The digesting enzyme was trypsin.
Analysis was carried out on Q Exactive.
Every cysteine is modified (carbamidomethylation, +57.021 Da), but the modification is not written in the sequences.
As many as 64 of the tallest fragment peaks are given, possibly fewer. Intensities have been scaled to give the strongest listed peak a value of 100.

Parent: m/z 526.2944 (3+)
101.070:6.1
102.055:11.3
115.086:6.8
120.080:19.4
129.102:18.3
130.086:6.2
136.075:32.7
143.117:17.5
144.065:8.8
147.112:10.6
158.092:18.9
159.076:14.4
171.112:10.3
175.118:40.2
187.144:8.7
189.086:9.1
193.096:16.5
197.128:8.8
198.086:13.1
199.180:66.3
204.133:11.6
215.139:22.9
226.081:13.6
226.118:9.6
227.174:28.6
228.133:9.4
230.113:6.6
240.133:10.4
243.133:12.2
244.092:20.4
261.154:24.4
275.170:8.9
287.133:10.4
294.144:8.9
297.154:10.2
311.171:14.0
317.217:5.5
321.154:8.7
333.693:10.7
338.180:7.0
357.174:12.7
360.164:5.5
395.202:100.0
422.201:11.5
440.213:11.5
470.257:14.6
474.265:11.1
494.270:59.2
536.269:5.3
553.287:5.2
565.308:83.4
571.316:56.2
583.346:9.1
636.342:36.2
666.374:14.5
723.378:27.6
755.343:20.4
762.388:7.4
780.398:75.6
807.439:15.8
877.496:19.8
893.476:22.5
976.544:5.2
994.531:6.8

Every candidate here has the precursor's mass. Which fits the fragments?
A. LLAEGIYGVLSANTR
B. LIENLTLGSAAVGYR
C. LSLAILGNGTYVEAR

Final answer: B, LIENLTLGSAAVGYR. b and y ions that find a matching peak: 2 for A, 13 for B and 2 for C.

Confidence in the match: confident
Fragment matches:
ion	m/z
imm E	102.055
imm Y	136.075
int. LG-CO	143.117
y1-NH3	158.092
int. SA	159.076
int. LG	171.112
y1	175.118
int. LT-CO	187.144
int. LT-H2O	197.128
a2	199.180
int. LT	215.139
int. EN-H2O	226.081
b2	227.174
int. NL	228.133
int. SAA	230.113
int. IE	243.133
int. EN	244.092
int. GSAA	287.133
y2-NH3	321.154
y2	338.180
int. IEN	357.174
y3	395.202
b4	470.257
y4	494.270
y5	565.308
b5	583.346
y6	636.342
b6-H2O	666.374
y7	723.378
y8-H2O	762.388
y8	780.398
y9	893.476
y10	994.531